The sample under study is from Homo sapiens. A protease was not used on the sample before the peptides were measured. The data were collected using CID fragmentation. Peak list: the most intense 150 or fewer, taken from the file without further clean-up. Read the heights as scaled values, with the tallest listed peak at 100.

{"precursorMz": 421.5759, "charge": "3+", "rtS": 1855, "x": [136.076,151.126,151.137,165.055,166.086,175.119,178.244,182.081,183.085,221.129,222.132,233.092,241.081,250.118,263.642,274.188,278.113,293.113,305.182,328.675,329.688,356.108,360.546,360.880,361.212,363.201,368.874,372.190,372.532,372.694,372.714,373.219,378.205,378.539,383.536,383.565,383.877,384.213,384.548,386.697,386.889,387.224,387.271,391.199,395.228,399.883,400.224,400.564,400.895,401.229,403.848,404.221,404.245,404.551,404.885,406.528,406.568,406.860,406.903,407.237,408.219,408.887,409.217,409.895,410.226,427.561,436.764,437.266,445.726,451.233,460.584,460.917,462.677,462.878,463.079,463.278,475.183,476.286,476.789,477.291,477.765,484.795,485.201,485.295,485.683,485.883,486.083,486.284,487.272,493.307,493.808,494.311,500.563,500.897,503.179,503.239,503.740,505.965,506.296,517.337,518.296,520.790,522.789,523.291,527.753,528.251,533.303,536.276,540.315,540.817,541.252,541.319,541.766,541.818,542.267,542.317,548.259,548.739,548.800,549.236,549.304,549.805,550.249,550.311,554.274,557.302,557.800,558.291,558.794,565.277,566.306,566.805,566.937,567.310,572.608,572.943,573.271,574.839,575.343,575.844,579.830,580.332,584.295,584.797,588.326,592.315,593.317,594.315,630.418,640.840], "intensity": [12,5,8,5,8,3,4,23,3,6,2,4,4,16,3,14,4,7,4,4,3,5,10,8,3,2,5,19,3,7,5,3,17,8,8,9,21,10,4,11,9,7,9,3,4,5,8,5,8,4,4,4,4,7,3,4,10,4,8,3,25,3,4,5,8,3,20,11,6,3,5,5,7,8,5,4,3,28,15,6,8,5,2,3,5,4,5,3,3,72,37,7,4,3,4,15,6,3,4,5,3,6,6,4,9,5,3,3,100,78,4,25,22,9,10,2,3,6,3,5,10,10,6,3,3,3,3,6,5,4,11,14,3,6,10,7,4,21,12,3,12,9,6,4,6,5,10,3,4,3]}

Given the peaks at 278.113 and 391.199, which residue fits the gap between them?
Spacing 113.086 -> leucine or isoleucine (L/I), residue mass 113.084.

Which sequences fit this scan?
* NYIKRNWRI [very high]

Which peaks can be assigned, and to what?
493.307 y7^2 | 493.808 y7^2 isotope | 574.839 y8^2 | 436.764 y6^2 | 250.118 a2 | 575.343 y8^2 isotope | 136.076 Y immonium | 437.266 y6^2 isotope | 383.565 y8^3 | 494.311 y7^2 2nd isotope | 588.326 y4 | 372.714 y5^2 | 484.795 y7-NH3^2 | 278.113 b2 | 575.844 y8^2 2nd isotope | 391.199 b3 | 373.219 y5^2 isotope | 329.688 b5-NH3^2 | 485.295 y7-NH3^2 isotope | 557.302 b8-H2O^2 | 557.800 b8-H2O^2 isotope | 363.201 a3